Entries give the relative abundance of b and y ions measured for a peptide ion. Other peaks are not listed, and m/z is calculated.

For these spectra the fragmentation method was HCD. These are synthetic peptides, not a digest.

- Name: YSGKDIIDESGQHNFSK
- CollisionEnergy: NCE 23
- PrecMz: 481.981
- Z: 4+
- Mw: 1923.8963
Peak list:
234.1448 2 = y(2)
251.1026 12 = b(2)
276.1266 1 = b(5)²⁺
316.6612 2 = y(5)²⁺
332.6687 3 = b(6)²⁺
380.6905 1 = y(6)²⁺
381.2133 1 = y(3)
383.5038 3 = y(10)³⁺
389.2107 6 = b(7)²⁺
409.2012 4 = y(7)²⁺
421.1984 6 = y(11)³⁺
436.2191 1 = b(4)
446.7242 5 = b(8)²⁺
452.7172 19 = y(8)²⁺
495.2562 3 = y(4)
511.2455 1 = b(9)²⁺
517.2385 16 = y(9)²⁺
539.9338 2 = y(14)³⁺
551.2460 3 = b(5)
558.9409 49 = y(15)³⁺
574.7520 100 = y(10)²⁺
587.9516 91 = y(16)³⁺
631.2940 15 = y(11)²⁺
632.3151 6 = y(5)
647.3015 4 = b(12)²⁺
664.3301 26 = b(6)
687.8361 2 = y(12)²⁺
745.3495 5 = y(13)²⁺
777.4141 2 = b(7)
817.3951 2 = y(7)
892.4411 1 = b(8)
904.4272 2 = y(8)

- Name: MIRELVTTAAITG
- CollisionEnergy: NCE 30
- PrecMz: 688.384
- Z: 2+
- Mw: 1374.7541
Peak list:
177.0870 40 = y(2)
290.1711 5 = y(3)
401.2329 3 = b(3)
422.2415 4 = b(7)²⁺
472.7653 13 = b(8)²⁺
508.2839 22 = b(9)²⁺
543.8024 9 = b(10)²⁺
643.3596 4 = b(5)
650.8683 15 = b(12)²⁺
742.4280 13 = b(6)
843.4757 7 = b(7)
944.5234 6 = b(8)
1015.5605 21 = b(9)
1086.5975 100 = b(10)
1199.6816 20 = b(11)

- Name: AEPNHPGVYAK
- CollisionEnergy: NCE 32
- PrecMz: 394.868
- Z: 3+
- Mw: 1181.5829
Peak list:
147.1128 70 = y(1)
201.0870 50 = b(2)
218.1499 25 = y(2)
317.6816 27 = y(6)²⁺
381.2133 28 = y(3)
386.2110 18 = y(7)²⁺
443.2325 13 = y(8)²⁺
491.7589 62 = y(9)²⁺
537.3031 19 = y(5)
634.3559 100 = y(6)

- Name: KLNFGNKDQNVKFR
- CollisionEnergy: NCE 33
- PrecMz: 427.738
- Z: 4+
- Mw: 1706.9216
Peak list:
175.1190 48 = y(1)
225.6448 6 = y(3)²⁺
242.1863 5 = b(2)
275.1790 9 = y(4)²⁺
280.6632 1 = b(5)²⁺
322.1874 80 = y(2)
332.2005 5 = y(5)²⁺
345.5296 6 = y(8)³⁺
356.2292 16 = b(3)
383.5439 3 = y(9)³⁺
396.2298 16 = y(6)²⁺
402.5510 5 = y(10)³⁺
450.2823 100 = y(3)
451.5739 19 = y(11)³⁺
453.7432 39 = y(7)²⁺
459.2456 11 = b(8)²⁺
489.5881 11 = y(12)³⁺
503.2976 7 = b(4)
517.7907 38 = y(8)²⁺
523.2749 6 = b(9)²⁺
527.2828 16 = y(13)³⁺
549.3508 20 = y(4)
560.3191 3 = b(5)
574.8122 13 = y(9)²⁺
580.2964 5 = b(10)²⁺
603.3229 34 = y(10)²⁺
663.3937 16 = y(5)
674.3621 4 = b(6)
676.8571 29 = y(11)²⁺
733.8786 15 = y(12)²⁺
791.4523 13 = y(6)
802.4570 1 = b(7)
906.4792 15 = y(7)
1034.5741 1 = y(8)

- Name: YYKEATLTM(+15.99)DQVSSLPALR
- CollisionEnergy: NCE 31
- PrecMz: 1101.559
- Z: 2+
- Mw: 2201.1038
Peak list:
175.1190 41 = y(1)
327.1339 14 = b(2)
455.2289 19 = b(3)
456.2929 100 = y(4)
569.3770 17 = y(5)
584.2715 53 = b(4)
655.3086 32 = b(5)
656.4090 12 = y(6)
743.4410 45 = y(7)
756.3563 21 = b(6)
809.9271 6 = y(15)²⁺
842.5094 13 = y(8)
869.4404 29 = b(7)
938.4958 44 = y(17)²⁺
970.5680 43 = y(9)
1085.5950 32 = y(10)
1232.6304 27 = y(11)
1333.6780 61 = y(12)
1446.7621 28 = y(13)
1547.8098 37 = y(14)
1618.8469 25 = y(15)
1746.8254 7 = b(15)
1747.8895 25 = y(16)

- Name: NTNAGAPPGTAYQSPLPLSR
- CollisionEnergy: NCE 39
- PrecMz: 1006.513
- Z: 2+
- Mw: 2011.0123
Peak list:
175.1190 28 = y(1)
216.0979 36 = b(2)
262.1510 4 = y(2)
472.2878 34 = y(4)
682.4246 29 = y(6)
693.8724 7 = y(13)²⁺
742.3988 53 = y(14)²⁺
769.4567 41 = y(7)
897.5153 25 = y(8)
1060.5786 29 = y(9)
1131.6157 18 = y(10)
1232.6633 6 = y(11)
1289.6848 27 = y(12)
1386.7375 42 = y(13)
1483.7904 100 = y(14)
1611.8489 14 = y(16)

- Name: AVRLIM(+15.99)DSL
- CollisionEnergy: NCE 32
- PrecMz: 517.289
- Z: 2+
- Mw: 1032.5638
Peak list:
132.1019 40 = y(1)
171.1128 11 = b(2)
219.1339 31 = y(2)
277.1947 6 = b(5)²⁺
327.2139 29 = b(3)
334.1609 2 = y(3)
350.7124 21 = b(6)²⁺
408.2258 14 = b(7)²⁺
440.2980 25 = b(4)
451.7419 13 = b(8)²⁺
481.1963 6 = y(4)
553.3820 100 = b(5)
700.4174 62 = b(6)
815.4444 70 = b(7)
863.4655 12 = y(7)
902.4764 46 = b(8)

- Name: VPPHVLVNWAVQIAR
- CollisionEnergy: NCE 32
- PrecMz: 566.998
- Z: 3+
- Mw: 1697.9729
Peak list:
175.1190 18 = y(1)
197.1284 13 = b(2)
246.1561 10 = y(2)
293.6872 5 = y(5)²⁺
294.1812 2 = b(3)
322.2000 3 = b(6)²⁺
359.2401 21 = y(3)
422.2454 2 = y(7)²⁺
428.7556 3 = b(8)²⁺
431.2401 14 = b(4)
487.2987 67 = y(4)
521.7953 5 = b(9)²⁺
530.3085 9 = b(5)
557.3138 3 = b(10)²⁺
586.3671 100 = y(5)
643.3926 24 = b(6)
657.4042 59 = y(6)
703.4068 4 = y(12)²⁺
742.4610 13 = b(7)
751.9332 3 = y(13)²⁺
843.4835 16 = y(7)
856.5040 30 = b(8)
957.5265 9 = y(8)
1042.5833 6 = b(9)
1056.5948 3 = y(9)
1113.6204 6 = b(10)
1169.6790 4 = y(10)
1268.7473 3 = y(11)

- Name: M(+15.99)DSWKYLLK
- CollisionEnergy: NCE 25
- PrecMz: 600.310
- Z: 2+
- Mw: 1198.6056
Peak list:
147.1128 100 = y(1)
260.1969 56 = y(2)
263.0696 62 = b(2)
350.1017 23 = b(3)
373.2809 18 = y(3)
414.1733 3 = b(6)²⁺
425.7629 2 = y(6)²⁺
469.2789 43 = y(7)²⁺
470.7153 9 = b(7)²⁺
526.7924 7 = y(8)²⁺
527.2573 6 = b(8)²⁺
536.1810 10 = b(4)
536.3442 41 = y(4)
664.2759 6 = b(5)
664.4392 26 = y(5)
827.3392 15 = b(6)
850.5186 27 = y(6)
937.5505 38 = y(7)
940.4233 41 = b(7)
1052.5775 13 = y(8)
1053.5073 50 = b(8)